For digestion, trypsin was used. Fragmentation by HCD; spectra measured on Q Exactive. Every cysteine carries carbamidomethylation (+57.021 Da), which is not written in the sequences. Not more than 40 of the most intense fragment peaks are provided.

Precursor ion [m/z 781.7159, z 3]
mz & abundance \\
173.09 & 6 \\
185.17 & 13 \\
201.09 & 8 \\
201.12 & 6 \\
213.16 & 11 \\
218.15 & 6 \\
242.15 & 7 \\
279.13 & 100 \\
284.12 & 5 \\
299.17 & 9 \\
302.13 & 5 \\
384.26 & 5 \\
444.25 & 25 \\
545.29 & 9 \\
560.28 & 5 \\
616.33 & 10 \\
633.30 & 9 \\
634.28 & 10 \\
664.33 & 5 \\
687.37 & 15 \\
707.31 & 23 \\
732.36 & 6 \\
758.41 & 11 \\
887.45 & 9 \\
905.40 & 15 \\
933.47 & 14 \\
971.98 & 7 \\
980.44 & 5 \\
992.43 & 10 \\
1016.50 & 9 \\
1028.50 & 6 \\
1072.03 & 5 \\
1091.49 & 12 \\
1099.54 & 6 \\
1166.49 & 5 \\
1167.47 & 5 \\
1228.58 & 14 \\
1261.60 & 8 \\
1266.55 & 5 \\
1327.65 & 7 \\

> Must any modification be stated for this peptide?
Nope.

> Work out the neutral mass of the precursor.
2342.126 Da, i.e. (m/z − 1.00728) × 3.

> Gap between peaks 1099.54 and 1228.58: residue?
Delta = 129.04; match: glutamate (E) (residue mass 129.04).

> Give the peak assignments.
- y2, 218.15
- y4, 444.25
- y5, 545.29
- y6, 616.33
- y7, 687.37
- y8, 758.41
- y9, 887.45
- y18^2, 971.98
- y20^2, 1072.03
- b2, 201.09
- b3, 302.13
- b9, 1028.50
- b10, 1099.54
- b11, 1228.58
- b12, 1327.65
- b12^2, 664.33
- y2-17, 201.12
- b3-18, 284.12
- a2, 173.09

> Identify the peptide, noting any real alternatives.
AETVEQDRVAEVEEAAATPEAK
Match probability: 99%
Could also be: none